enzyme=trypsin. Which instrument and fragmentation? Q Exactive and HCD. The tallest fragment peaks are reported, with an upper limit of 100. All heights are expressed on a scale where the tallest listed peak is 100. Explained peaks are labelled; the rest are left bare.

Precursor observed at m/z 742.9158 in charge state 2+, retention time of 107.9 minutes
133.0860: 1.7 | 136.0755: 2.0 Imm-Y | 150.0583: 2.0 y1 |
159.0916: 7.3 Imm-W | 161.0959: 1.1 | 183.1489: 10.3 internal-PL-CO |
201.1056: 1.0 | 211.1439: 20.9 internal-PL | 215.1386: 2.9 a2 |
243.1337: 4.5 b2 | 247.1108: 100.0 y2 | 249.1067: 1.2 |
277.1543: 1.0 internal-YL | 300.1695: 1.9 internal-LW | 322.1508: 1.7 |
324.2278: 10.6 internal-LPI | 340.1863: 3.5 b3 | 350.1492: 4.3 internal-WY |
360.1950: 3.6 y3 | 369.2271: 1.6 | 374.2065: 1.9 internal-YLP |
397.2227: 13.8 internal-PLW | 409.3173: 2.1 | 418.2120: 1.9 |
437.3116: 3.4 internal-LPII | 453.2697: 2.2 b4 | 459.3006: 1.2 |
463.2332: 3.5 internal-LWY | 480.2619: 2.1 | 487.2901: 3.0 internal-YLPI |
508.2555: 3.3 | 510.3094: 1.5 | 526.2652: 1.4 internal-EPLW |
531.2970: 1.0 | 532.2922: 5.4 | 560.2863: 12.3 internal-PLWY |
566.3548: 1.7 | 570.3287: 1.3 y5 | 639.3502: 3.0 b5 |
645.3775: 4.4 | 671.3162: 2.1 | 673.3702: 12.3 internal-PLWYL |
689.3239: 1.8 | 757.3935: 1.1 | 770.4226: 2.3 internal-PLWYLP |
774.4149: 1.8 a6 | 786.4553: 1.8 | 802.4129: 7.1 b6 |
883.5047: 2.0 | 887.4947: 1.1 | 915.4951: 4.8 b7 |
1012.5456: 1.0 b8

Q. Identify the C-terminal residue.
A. Methionine, symbol M.

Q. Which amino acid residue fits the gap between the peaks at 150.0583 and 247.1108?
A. The gap equals 97.0525 and corresponds to proline (P), which has a residue mass of 97.0528.

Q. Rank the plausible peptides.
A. IEPLWYLPIIPM
Assignment confidence: high, 99%
Could also be: none